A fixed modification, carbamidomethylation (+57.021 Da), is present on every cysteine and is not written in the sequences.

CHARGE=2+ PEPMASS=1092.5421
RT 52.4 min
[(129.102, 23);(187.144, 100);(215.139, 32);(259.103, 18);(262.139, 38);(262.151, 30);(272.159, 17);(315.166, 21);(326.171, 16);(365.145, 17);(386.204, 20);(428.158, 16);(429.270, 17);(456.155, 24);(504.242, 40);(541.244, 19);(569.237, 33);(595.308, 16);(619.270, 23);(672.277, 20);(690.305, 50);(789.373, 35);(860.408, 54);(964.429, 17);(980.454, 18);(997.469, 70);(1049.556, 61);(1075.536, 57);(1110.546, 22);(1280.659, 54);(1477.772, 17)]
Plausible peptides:
1. TIGNSCGTIGLIHAVAN(deam)NQDK (95%)
Mods: deamidation on N17
Formula: C90H150N28O33S
Error: +2.5 ppm
Cleavages seen: 12 of 20
Observed mass: 2183.070 Da
Peak identities:
[(129.102, 23) = y(1)-H2O;(187.144, 100) = a(2);(215.139, 32) = b(2);(259.103, 18) = internal GNS;(262.139, 38) = y(2);(262.151, 30) = n/a;(272.159, 17) = b(3);(315.166, 21) = n/a;(326.171, 16) = n/a;(365.145, 17) = n/a;(386.204, 20) = b(4);(428.158, 16) = n/a;(429.270, 17) = n/a;(456.155, 24) = n/a;(504.242, 40) = y(4);(541.244, 19) = n/a;(569.237, 33) = n/a;(595.308, 16) = n/a;(619.270, 23) = y(5);(672.277, 20) = b(7)-H2O;(690.305, 50) = y(6);(789.373, 35) = y(7);(860.408, 54) = y(8);(964.429, 17) = n/a;(980.454, 18) = n/a;(997.469, 70) = y(9);(1049.556, 61) = n/a;(1075.536, 57) = n/a;(1110.546, 22) = y(10);(1280.659, 54) = y(12);(1477.772, 17) = n/a]

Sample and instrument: The sample derives from Homo sapiens. Conditions of this sample: clinical group: histologically normal; time: fetal; material: brain; extract: basic reversed-phase peptide fractionation; method: basic reversed-phase fractionation, LTQ Orbitrap Elite; fraction: 18. How were the ions fragmented? By HCD.